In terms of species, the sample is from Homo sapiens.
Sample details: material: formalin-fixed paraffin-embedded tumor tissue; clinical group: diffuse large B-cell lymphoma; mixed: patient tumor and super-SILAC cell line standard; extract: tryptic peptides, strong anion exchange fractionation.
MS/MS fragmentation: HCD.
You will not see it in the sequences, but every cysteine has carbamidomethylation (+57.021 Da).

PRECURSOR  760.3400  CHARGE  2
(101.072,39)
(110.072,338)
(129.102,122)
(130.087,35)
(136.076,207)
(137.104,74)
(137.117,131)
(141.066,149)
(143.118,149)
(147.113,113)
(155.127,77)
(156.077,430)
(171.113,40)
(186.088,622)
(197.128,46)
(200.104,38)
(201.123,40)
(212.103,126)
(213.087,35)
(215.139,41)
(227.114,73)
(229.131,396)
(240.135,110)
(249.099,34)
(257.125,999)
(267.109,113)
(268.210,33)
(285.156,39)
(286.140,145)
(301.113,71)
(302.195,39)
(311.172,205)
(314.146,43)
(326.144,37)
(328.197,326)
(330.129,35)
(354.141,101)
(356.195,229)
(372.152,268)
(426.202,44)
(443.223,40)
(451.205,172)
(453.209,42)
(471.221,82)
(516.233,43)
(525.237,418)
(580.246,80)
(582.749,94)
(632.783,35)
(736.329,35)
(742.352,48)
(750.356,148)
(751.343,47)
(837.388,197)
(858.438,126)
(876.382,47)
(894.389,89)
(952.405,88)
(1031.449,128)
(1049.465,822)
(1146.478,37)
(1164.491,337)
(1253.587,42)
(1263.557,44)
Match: GGAAVDPDSGLEHSAH (confidence 90%)
Modifications: none | Formula: C62H94N20O25 | Calculated monoisotopic mass: 1518.6699 Da | Protein match: Poly [ADP-ribose] polymerase 1 (PARP1, P09874) | Residues whose order the peaks leave open: G1-A3, G10-L11
Peak labels: y1 at 156.077; y2 at 227.114; y3 at 314.146; y4 at 451.205; y5 at 580.246; y7 at 750.356; y8 at 837.388; y9 at 952.405; y10 at 1049.465; y10++ at 525.237; y11 at 1164.491; y11++ at 582.749; y12 at 1263.557; b3 at 186.088; b4 at 257.125; b5 at 356.195; b6 at 471.221; y10-H2O at 1031.449; y10-H2O++ at 516.233; y11-H2O at 1146.478; b6-H2O at 453.209; a4 at 229.131; a5 at 328.197; a6 at 443.223; prec-H2O++ at 751.343; int AV-CO at 143.118; int AV at 171.113; int GAA at 200.104; int DP at 213.087; int EH-H2O at 249.099; int EH at 267.109; int AVD at 286.140; int EHS at 354.141; H immonium at 110.072